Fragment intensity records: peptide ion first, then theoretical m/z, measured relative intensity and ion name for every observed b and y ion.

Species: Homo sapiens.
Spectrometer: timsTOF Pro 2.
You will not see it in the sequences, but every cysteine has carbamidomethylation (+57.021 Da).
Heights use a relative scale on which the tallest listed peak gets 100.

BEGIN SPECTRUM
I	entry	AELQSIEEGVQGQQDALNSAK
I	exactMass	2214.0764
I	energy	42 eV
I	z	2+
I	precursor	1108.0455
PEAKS
Peak: 419.22, Intensity: 100 = y4
Peak: 529.26, Intensity: 67 = b5
Peak: 603.35, Intensity: 60 = y6
Peak: 718.37, Intensity: 43 = y7
Peak: 771.39, Intensity: 57 = b7
Peak: 846.43, Intensity: 58 = y8
Peak: 900.43, Intensity: 73 = b8
Peak: 974.49, Intensity: 64 = y9
Peak: 1031.51, Intensity: 43 = y10
Peak: 1056.52, Intensity: 57 = b10
Peak: 1159.57, Intensity: 59 = y11
Peak: 1184.58, Intensity: 72 = b11
Peak: 1315.66, Intensity: 39 = y13
Peak: 1444.70, Intensity: 43 = y14
Peak: 1573.75, Intensity: 28 = y15
END SPECTRUM

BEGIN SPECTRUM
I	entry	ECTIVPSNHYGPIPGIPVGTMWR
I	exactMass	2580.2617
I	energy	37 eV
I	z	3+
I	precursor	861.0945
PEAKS
Peak: 290.08, Intensity: 43 = b2
Peak: 391.13, Intensity: 21 = b3
Peak: 423.72, Intensity: 28 = y7²⁺
Peak: 504.21, Intensity: 100 = b4
Peak: 557.30, Intensity: 39 = y10²⁺
Peak: 603.28, Intensity: 46 = b5
Peak: 650.31, Intensity: 23 = y5
Peak: 678.31, Intensity: 25 = b12²⁺
Peak: 734.85, Intensity: 38 = b13²⁺
Peak: 749.38, Intensity: 4 = y6
Peak: 772.41, Intensity: 23 = y14²⁺
Peak: 846.43, Intensity: 16 = y7
Peak: 868.43, Intensity: 18 = b16²⁺
Peak: 941.48, Intensity: 26 = y17²⁺
Peak: 990.00, Intensity: 64 = y18²⁺
Peak: 995.00, Intensity: 29 = b19²⁺
Peak: 1016.53, Intensity: 17 = y9
Peak: 1038.47, Intensity: 27 = b9
Peak: 1039.54, Intensity: 31 = y19²⁺
Peak: 1096.08, Intensity: 12 = y20²⁺
Peak: 1113.59, Intensity: 32 = y10
Peak: 1146.60, Intensity: 16 = y21²⁺
Peak: 1355.60, Intensity: 29 = b12
END SPECTRUM

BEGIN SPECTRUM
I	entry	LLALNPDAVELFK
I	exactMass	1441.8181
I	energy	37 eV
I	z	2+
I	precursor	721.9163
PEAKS
Peak: 227.18, Intensity: 60 = b2
Peak: 294.18, Intensity: 30 = y2
Peak: 298.21, Intensity: 95 = b3
Peak: 407.27, Intensity: 14 = y3
Peak: 411.30, Intensity: 33 = b4
Peak: 525.34, Intensity: 22 = b5
Peak: 536.31, Intensity: 52 = y4
Peak: 635.38, Intensity: 9 = y5
Peak: 706.41, Intensity: 34 = y6
Peak: 737.42, Intensity: 13 = b7
Peak: 821.44, Intensity: 20 = y7
Peak: 918.49, Intensity: 100 = y8
Peak: 1032.54, Intensity: 65 = y9
Peak: 1036.57, Intensity: 15 = b10
Peak: 1145.62, Intensity: 16 = y10
Peak: 1149.65, Intensity: 22 = b11
Peak: 1216.66, Intensity: 21 = y11
Peak: 1329.74, Intensity: 13 = y12
END SPECTRUM

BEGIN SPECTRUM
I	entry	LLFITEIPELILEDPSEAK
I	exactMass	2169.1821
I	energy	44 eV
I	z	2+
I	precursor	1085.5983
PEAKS
Peak: 374.24, Intensity: 65 = b3
Peak: 487.33, Intensity: 32 = b4
Peak: 531.28, Intensity: 50 = y5
Peak: 588.38, Intensity: 40 = b5
Peak: 646.30, Intensity: 100 = y6
Peak: 717.42, Intensity: 55 = b6
Peak: 775.35, Intensity: 45 = y7
Peak: 830.50, Intensity: 92 = b7
Peak: 888.43, Intensity: 44 = y8
Peak: 1001.51, Intensity: 54 = y9
Peak: 1282.77, Intensity: 8 = b11
Peak: 1340.69, Intensity: 67 = y12
Peak: 1453.78, Intensity: 40 = y13
END SPECTRUM

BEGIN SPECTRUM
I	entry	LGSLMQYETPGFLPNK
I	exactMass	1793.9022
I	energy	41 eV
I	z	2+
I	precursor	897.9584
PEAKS
Peak: 258.14, Intensity: 52 = b3
Peak: 358.21, Intensity: 28 = y3
Peak: 371.23, Intensity: 26 = b4
Peak: 471.29, Intensity: 97 = y4
Peak: 502.27, Intensity: 58 = b5
Peak: 618.36, Intensity: 19 = y5
Peak: 630.33, Intensity: 30 = b6
Peak: 675.38, Intensity: 42 = y6
Peak: 772.44, Intensity: 87 = y7
Peak: 793.39, Intensity: 49 = b7
Peak: 873.48, Intensity: 74 = y8
Peak: 922.43, Intensity: 64 = b8
Peak: 1002.53, Intensity: 40 = y9
Peak: 1023.48, Intensity: 44 = b9
Peak: 1165.59, Intensity: 46 = y10
Peak: 1293.65, Intensity: 100 = y11
Peak: 1324.62, Intensity: 44 = b12
Peak: 1424.69, Intensity: 9 = y12
Peak: 1437.71, Intensity: 36 = b13
END SPECTRUM

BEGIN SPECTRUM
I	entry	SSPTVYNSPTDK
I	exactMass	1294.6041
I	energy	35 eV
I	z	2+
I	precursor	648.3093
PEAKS
Peak: 262.14, Intensity: 85 = y2
Peak: 373.17, Intensity: 39 = b4
Peak: 460.24, Intensity: 45 = y4
Peak: 547.27, Intensity: 67 = y5
Peak: 661.32, Intensity: 48 = y6
Peak: 824.38, Intensity: 100 = y7
Peak: 923.45, Intensity: 52 = y8
Peak: 1024.49, Intensity: 49 = y9
Peak: 1034.48, Intensity: 55 = b10
Peak: 1121.55, Intensity: 19 = y10
END SPECTRUM